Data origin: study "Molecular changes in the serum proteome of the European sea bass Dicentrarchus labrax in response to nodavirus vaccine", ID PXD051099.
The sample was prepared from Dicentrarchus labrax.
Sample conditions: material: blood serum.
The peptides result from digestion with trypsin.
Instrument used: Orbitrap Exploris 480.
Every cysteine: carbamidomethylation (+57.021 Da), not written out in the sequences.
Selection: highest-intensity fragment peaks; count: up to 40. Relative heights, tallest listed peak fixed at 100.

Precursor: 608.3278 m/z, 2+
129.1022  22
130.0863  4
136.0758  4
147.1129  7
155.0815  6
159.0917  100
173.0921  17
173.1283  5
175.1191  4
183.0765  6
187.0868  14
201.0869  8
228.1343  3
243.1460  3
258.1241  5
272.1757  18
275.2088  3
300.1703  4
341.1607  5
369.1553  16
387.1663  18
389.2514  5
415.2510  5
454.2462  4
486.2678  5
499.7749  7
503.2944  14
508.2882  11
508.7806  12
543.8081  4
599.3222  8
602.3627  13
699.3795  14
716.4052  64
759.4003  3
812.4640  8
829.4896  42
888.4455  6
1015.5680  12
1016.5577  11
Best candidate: EAWINVNNKK (99%)
Mods: none
Formula: C54H86N16O16
Calculated monoisotopic mass: 1214.6408 Da
Precursor mass error: +0.2 ppm
Share of listed intensity explained: 86%
Order not shown by the fragments: none
Annotated peaks:
mz,ion
129.10,y1-H2O
130.09,y1-NH3
147.11,y1
159.09,Imm-W
173.09,a2
183.08,b2-H2O
201.09,b2
228.13,internal IN
243.15,internal NK
258.12,internal AW
272.18,internal WI-CO
275.21,y2
300.17,internal WI
369.16,b3-H2O
387.17,b3
389.25,y3
415.25,y7++
486.27,y4-NH3
499.77,y8-NH3++
503.29,y4
508.29,y8++
543.81,y9++
599.32,p-H2O++
602.36,y5
699.38,y6-NH3
716.41,y6
812.46,y7-NH3
829.49,y7
1015.57,y8